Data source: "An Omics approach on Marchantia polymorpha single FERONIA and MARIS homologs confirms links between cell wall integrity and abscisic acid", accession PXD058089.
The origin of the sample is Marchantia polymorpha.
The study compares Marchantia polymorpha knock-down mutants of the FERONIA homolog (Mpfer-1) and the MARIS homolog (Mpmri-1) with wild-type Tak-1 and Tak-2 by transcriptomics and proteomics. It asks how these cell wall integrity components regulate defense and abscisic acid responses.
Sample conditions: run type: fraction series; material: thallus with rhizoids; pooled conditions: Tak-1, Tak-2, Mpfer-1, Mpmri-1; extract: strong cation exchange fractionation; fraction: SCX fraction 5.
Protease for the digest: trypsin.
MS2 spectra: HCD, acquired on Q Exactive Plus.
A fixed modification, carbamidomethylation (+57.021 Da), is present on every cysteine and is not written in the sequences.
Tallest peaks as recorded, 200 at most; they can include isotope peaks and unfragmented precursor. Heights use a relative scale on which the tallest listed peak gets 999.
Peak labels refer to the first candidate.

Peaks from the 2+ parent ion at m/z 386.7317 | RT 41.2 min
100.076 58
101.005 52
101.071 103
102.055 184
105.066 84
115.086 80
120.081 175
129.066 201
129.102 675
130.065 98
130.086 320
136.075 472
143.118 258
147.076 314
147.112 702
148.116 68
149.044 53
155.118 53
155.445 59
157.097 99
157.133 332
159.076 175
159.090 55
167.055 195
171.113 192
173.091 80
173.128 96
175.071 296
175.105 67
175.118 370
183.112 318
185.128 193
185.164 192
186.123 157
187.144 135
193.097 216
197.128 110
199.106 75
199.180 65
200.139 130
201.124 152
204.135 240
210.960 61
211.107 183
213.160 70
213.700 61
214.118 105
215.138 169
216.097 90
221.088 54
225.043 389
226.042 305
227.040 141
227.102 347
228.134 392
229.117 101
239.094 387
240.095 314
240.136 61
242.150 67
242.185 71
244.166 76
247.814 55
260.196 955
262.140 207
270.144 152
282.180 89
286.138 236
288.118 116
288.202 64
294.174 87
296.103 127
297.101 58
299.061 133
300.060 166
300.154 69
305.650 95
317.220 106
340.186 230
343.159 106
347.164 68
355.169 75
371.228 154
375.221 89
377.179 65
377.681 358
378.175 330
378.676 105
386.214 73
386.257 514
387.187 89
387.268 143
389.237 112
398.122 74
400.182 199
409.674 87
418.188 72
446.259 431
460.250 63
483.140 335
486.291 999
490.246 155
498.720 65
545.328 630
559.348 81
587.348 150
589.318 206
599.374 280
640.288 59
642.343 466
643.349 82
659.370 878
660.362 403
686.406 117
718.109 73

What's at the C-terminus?
It is lysine (K).

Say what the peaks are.
m/z 260.196: y2
m/z 659.370: y6
m/z 147.112: y1
m/z 129.102: y1-H2O
m/z 545.328: y5
m/z 642.343: y6-NH3
m/z 446.259: y4
m/z 228.134: b2
m/z 130.086: y1-NH3
m/z 286.138: VGE internal
m/z 400.182: NVGE internal
m/z 102.055: E immonium
m/z 211.107: b2-NH3
m/z 371.228: y3-H2O
m/z 200.139: a2
m/z 389.237: y3
m/z 643.349: y6-NH3 isotope
m/z 242.185: y2-H2O
m/z 300.154: GEL internal
m/z 148.116: y1 isotope

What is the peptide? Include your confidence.
INVGELK
Confidence: 0.99
Next best: none close